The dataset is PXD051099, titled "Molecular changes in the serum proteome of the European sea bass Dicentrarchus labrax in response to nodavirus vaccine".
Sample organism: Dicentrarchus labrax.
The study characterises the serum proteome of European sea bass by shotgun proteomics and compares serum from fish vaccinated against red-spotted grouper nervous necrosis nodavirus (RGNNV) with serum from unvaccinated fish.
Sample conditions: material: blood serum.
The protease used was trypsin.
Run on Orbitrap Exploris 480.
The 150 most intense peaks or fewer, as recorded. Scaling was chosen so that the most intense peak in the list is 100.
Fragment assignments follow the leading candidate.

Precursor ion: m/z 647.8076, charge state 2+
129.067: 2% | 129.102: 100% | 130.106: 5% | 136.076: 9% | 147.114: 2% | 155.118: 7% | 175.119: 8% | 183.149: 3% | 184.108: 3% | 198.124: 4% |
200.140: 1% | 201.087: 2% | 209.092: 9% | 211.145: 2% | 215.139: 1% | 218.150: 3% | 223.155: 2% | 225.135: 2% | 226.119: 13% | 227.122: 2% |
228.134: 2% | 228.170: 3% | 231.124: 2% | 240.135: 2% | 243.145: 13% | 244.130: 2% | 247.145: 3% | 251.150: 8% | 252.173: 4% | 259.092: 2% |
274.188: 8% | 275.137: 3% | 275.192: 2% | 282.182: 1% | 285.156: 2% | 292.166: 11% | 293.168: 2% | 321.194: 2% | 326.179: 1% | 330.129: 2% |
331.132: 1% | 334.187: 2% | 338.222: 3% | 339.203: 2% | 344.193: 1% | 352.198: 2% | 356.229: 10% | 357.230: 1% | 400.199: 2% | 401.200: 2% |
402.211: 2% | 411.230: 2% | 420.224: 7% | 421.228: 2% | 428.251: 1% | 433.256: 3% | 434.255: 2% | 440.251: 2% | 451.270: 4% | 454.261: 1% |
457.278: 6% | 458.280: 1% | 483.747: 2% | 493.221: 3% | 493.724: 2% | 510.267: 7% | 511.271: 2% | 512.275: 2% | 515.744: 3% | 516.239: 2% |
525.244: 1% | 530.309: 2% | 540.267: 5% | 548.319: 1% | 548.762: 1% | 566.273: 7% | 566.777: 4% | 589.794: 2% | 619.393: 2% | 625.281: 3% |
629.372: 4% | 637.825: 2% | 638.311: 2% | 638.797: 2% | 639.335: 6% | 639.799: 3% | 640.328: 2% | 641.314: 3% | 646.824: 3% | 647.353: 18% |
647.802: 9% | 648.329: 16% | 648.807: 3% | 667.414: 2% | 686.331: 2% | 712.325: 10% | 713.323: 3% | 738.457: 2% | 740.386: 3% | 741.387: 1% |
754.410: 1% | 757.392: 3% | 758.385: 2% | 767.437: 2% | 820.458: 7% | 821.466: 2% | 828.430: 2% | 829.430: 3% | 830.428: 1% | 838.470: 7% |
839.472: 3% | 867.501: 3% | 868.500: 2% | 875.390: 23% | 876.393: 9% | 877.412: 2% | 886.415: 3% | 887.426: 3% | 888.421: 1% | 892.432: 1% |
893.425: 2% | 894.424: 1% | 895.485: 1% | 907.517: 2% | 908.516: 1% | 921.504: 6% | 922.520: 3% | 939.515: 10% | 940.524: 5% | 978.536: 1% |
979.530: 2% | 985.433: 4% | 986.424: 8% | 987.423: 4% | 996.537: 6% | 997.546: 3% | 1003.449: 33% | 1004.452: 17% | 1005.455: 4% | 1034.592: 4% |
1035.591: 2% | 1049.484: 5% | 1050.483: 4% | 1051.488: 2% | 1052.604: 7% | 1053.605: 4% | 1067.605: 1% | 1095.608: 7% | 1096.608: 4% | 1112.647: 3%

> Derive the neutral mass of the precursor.
From (m/z − 1.00728) × 2 we get 1293.601 Da.

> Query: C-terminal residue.
That is arginine (R).

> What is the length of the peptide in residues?
Residues: 10.

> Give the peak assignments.
Y immonium 136.076
y1 175.119
b2-NH3 275.137
b2 292.166
b2 iso1 293.168
b3-H2O 402.211
b3 420.224
b3 iso1 421.228
y8-H2O^2+ 493.221
y8-H2O^2+ iso1 493.724
y4 510.267
y4 iso1 511.271
y9^2+ 566.273
y9^2+ iso1 566.777
parent-H2O^2+ 638.797
parent^2+ 647.802
y6 712.325
y6 iso1 713.323
y7 875.390
y7 iso1 876.393
y8-H2O 985.433
y8-NH3 986.424
y8-NH3 iso1 987.423
y8 1003.449
y8 iso1 1004.452
y8 iso2 1005.455

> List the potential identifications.
YKQYSDATYR
Estimated confidence: almost certain, 99%

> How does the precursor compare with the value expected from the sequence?
The calculated value is m/z 647.8068, and the resulting error is +1.3 ppm.

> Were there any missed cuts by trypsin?
The peptide has 1, after K2.

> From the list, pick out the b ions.
b2 and b3.

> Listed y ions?
y1, y4, y6, y7, y8 and y9.